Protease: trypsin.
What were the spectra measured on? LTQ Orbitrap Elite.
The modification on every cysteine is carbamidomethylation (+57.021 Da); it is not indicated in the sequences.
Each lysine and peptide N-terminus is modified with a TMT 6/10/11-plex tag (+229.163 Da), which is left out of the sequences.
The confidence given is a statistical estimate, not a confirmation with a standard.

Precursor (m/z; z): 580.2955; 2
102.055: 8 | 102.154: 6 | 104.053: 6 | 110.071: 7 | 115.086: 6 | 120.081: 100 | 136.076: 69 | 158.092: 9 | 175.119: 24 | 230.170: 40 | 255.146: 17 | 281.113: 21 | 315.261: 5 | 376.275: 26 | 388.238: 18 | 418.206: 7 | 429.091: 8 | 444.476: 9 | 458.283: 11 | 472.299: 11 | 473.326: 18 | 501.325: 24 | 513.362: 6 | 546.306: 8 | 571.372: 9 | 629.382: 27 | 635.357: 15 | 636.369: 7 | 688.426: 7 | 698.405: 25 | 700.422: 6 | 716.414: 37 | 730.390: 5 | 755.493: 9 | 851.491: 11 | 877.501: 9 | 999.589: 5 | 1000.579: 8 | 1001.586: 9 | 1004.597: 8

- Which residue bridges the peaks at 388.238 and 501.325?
  Observed difference: 113.087. Matching residue: leucine or isoleucine (L/I). Residue mass: 113.084.

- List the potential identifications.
  GTLQSYFD
Certainty: almost certain, 98%

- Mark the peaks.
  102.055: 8 ? | 102.154: 6 ? | 104.053: 6 ? | 110.071: 7 ? | 115.086: 6 ? | 120.081: 100 Imm-F | 136.076: 69 Imm-Y | 158.092: 9 ? | 175.119: 24 ? | 230.170: 40 intact tag | 255.146: 17 ? | 281.113: 21 y2 | 315.261: 5 ? | 376.275: 26 ? | 388.238: 18 b2 | 418.206: 7 ? | 429.091: 8 ? | 444.476: 9 ? | 458.283: 11 ? | 472.299: 11 ? | 473.326: 18 a3 | 501.325: 24 b3 | 513.362: 6 ? | 546.306: 8 ? | 571.372: 9 ? | 629.382: 27 b4 | 635.357: 15 ? | 636.369: 7 ? | 688.426: 7 ? | 698.405: 25 b5-18 | 700.422: 6 ? | 716.414: 37 b5 | 730.390: 5 ? | 755.493: 9 ? | 851.491: 11 ? | 877.501: 9 ? | 999.589: 5 ? | 1000.579: 8 ? | 1001.586: 9 ? | 1004.597: 8 ?

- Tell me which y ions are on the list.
  y2.

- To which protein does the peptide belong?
  Glycine amidinotransferase, mitochondrial (Gatm, P50442), residues 416 to 423.

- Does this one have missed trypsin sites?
  Missed sites: 0.